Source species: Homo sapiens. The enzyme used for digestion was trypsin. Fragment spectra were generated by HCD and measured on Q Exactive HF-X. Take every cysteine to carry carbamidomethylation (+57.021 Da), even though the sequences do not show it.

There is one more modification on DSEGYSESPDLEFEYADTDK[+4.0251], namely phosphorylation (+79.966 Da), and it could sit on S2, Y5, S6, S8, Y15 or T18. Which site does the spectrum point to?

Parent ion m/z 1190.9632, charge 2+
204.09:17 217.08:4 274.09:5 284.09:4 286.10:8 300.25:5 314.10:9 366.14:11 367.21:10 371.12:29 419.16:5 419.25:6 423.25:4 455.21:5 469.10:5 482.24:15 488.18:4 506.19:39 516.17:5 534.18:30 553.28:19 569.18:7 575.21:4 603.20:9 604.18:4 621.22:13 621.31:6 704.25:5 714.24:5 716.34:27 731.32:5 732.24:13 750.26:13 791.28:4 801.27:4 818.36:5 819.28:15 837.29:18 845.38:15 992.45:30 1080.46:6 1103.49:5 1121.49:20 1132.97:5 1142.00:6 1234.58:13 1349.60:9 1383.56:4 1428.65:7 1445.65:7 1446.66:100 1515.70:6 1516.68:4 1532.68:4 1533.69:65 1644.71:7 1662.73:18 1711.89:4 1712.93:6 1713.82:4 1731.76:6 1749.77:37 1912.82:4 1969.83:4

So it is S2: DS[+79.9663]EGYSESPDLEFEYADTDK[+4.0251]. Looking at b4 at 469.10 and y16 at 1912.82, the match is with S2, not with Y5. The modification must be on S2, not on S6, to fit b4 at 469.10, y15 at 1749.77 and y16 at 1912.82. What is seen for y13 at 1533.69, y14 at 1662.73 and y15 at 1749.77 fits S2 and does not fit S8.

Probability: 99%
Ions assigned:
| m/z | ion |
|---|---|
| 1446.66 | y12 |
| 1533.69 | y13 |
| 1749.77 | y15 |
| 534.18 | b5-H3PO4 |
| 992.45 | y8 |
| 371.12 | b4-H3PO4 |
| 716.34 | y6 |
| 1121.49 | y9 |
| 553.28 | y5 |
| 837.29 | b8-H3PO4 |
| 1662.73 | y14 |
| 845.38 | y7 |
| 482.24 | y4 |
| 1234.58 | y10 |
| 621.22 | b6-H3PO4 |
| 750.26 | b7-H3PO4 |
| 367.21 | y3 |
| 314.10 | b3-H3PO4 |
| 1349.60 | y11 |
| 1428.65 | y12-H2O |
| 1644.71 | y14-H2O |
| 1731.76 | y15-H2O |
| 731.32 | internal PDLEFE |
| 469.10 | b4 |
| 1103.49 | y9-H2O |
| 455.21 | internal PDLE |
| 217.08 | internal SE |
| 1912.82 | y16 |